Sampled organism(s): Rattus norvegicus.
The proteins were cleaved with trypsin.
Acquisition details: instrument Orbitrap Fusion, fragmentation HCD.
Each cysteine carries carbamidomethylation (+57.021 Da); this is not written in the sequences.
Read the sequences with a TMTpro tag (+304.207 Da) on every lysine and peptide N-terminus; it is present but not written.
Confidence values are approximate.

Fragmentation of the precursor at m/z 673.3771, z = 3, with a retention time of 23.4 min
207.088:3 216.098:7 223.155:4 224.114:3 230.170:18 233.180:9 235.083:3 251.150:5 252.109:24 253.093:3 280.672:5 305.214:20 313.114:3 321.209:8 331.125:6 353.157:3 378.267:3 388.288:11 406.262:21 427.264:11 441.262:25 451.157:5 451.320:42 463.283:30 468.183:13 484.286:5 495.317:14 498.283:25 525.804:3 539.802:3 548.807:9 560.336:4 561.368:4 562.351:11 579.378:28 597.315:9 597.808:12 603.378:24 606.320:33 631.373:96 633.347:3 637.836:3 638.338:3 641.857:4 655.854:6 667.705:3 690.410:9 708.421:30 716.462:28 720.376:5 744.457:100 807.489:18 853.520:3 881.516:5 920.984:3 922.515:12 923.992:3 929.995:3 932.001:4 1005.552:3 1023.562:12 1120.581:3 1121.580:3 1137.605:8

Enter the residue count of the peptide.
A total of 13 residues.

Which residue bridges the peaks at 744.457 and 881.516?
Here the gap is 137.059, a match for histidine (H) with its residue mass of 137.059.

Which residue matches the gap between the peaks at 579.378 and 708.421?
Gap of 129.043 observed, consistent with residue mass 129.043 for glutamate (E).

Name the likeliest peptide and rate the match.
TGPALHNTDVEQK
Match confidence: near certain, 99%
Not ruled out: none

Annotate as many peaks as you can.
b5+ 744.46
b4+ 631.37
y1+ 451.32
b9++ 606.32
y3+ 708.42
b2+ 463.28
a5+ 716.46
y2+ 579.38
b6++ 441.26
b7++ 498.28
a4+ 603.38
int. HN 252.11
b1+ 406.26
intact tag 305.21
y4+ 807.49
int. HNTD 468.18
y6+ 1023.56
b9-NH3++ 597.81
y5+ 922.52
y2-NH3+ 562.35
b8++ 548.81
y3-H2O+ 690.41
b9-H2O++ 597.32
y7+ 1137.61
int. NT 216.10
b10++ 655.85
int. NTD 331.13
b6+ 881.52
int. LH 251.15
b11++ 720.38
y2-H2O+ 561.37
b3+ 560.34
int. LH-CO 223.16
y8++ iso1 638.34
p-NH3+++ 667.71
a1+ 378.27
int. HNT 353.16
b8-H2O++ 539.80
y8++ 637.84
y7-NH3+ iso1 1121.58
y7-NH3+ 1120.58
int. NTD-H2O 313.11
int. HN-CO 224.11
a6+ 853.52
y6-H2O+ 1005.55

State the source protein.
G-substrate phosphatase inhibitor (Ppp1r17, A6K100), residues 104 to 116.

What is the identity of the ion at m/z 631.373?
m/z 631.373 represents b4+, namely the first 4 residues (TGPA), charge 1+.

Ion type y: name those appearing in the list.
y1, y2, y3, y4, y5, y6, y7 and y8.